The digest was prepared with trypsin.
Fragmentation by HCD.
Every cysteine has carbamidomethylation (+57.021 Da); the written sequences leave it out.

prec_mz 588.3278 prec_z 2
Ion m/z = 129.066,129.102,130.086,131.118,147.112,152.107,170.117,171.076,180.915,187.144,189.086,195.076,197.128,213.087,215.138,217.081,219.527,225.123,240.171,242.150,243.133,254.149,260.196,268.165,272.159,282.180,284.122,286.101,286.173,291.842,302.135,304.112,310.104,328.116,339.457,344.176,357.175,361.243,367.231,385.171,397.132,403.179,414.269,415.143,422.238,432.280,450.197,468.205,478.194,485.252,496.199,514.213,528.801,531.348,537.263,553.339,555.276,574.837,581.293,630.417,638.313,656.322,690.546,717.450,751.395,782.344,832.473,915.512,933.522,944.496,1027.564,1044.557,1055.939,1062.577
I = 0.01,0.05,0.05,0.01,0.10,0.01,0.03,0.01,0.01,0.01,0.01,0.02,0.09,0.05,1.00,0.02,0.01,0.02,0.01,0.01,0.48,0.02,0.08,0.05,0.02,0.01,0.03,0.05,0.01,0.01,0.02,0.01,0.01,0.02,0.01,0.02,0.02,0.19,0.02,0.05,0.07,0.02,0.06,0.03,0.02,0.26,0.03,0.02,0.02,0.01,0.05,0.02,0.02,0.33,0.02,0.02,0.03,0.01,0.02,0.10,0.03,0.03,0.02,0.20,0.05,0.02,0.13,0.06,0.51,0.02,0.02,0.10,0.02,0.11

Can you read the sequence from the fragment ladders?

The neutral mass calculated from the precursor m/z 588.3278 and charge 2+ is 1174.641 Da.

We read the y series from the C-terminus, starting from water plus a proton (19.018):
y1 147.112: +128.094 = K
y2 260.196: +113.084 = L/I
y3 361.243: +101.047 = T
y4 432.280: +71.037 = A
y5 531.348: +99.068 = V
y6 630.417: +99.069 = V
y7 717.450: +87.033 = S
y8 832.473: +115.023 = D
y9 933.522: +101.049 = T
Mass difference, last y ion to MH+: 242.13 = a gap that could be E + L/I, or K + N

The b ions, taken from the N-terminus, build up from a proton (1.007):
b2 243.133: +242.126 = a gap that could be E + L/I, or K + N
b3 344.176: +101.043 = T

Partial sequence: [242.126 Da]TDSVVATLK. Leu and Ile weigh the same, so both are written L.

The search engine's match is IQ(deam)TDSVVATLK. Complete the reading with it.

IQ(deam) weighs 242.127, for the gap of 242.126.
The whole peptide comes to 1174.645 Da, against 1174.641 measured.

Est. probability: 0.99
Fragment matches: 129.102 y1-H2O; 130.086 y1-NH3; 147.112 y1; 189.086 TD-CO internal; 215.138 a2; 217.081 TD internal; 225.123 b2-H2O; 243.133 b2; 254.149 VAT-H2O internal; 260.196 y2; 268.165 SVV-H2O internal; 272.159 VAT internal; 284.122 DSV-H2O internal; 286.101 TDS-H2O internal; 286.173 SVV internal; 302.135 DSV internal; 304.112 TDS internal; 344.176 b3; 361.243 y3; 403.179 TDSV internal; 414.269 y4-H2O; 432.280 y4; 531.348 y5; 630.417 y6; 717.450 y7; 832.473 y8; 915.512 y9-H2O; 933.522 y9; 1044.557 y10-H2O